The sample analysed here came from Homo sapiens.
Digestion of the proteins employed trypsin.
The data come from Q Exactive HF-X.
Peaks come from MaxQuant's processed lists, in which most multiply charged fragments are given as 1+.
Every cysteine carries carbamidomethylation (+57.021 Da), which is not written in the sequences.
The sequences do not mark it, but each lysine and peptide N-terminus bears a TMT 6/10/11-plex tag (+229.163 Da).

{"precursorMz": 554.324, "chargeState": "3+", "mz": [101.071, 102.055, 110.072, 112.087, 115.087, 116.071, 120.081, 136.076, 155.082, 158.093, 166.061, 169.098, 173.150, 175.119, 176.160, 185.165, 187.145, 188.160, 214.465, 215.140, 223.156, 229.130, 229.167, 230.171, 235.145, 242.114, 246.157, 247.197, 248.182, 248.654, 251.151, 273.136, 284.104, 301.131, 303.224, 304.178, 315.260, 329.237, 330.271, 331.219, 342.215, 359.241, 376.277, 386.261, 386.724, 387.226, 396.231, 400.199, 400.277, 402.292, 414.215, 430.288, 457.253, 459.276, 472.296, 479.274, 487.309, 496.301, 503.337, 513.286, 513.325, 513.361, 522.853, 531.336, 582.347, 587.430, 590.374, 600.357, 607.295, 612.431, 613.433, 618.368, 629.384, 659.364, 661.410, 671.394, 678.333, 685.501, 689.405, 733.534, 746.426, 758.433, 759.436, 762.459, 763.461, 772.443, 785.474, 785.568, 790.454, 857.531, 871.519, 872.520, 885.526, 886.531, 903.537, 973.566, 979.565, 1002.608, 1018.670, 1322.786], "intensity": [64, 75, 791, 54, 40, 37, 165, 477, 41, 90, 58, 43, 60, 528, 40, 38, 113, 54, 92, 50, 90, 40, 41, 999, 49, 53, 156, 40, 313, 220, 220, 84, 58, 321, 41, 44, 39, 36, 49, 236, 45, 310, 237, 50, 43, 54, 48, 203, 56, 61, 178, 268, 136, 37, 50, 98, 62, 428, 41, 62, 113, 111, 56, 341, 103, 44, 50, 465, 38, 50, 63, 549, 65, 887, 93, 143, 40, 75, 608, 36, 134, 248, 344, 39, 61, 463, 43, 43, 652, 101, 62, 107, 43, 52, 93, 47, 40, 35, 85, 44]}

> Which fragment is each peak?
  110.072 imm. H
  112.087 imm. R-NH3
  136.076 imm. Y
  158.093 y1-NH3
  175.119 y1
  187.145 int(TI-CO)
  215.140 int(TI)
  223.156 int(HL-CO)
  229.130 y2-NH3
  230.171 intact tag
  246.157 y2
  248.654 y4++
  251.151 int(HL)
  273.136 int(YH-CO)
  301.131 int(YH)
  303.224 a1
  331.219 b1
  342.215 y3-NH3
  359.241 y3
  400.199 int(VYH)
  402.292 a2
  414.215 int(YHL)
  430.288 b2
  479.274 y4-NH3
  496.301 y4
  503.337 a3
  513.286 int(IVYH)
  513.325 b3-H2O
  531.336 b3
  590.374 a4
  600.357 b4-H2O
  618.368 b4
  659.364 y5
  661.410 a5
  671.394 b5-H2O
  689.405 b5
  758.433 y6
  762.459 a6
  772.443 b6-H2O
  790.454 b6
  871.519 y7
  885.526 b7-H2O
  903.537 b7
  1002.608 b8

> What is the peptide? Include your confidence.
* TVTSATIVYHLAR (prob. 99%)

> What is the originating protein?
Regulator of nonsense transcripts 1 (UPF1, Q92900), residues 510 to 522.

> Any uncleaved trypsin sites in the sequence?
Count: 0.

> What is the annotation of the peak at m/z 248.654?
m/z 248.654 is identified as y4++, representing the last 4 residues (HLAR), charge 2+.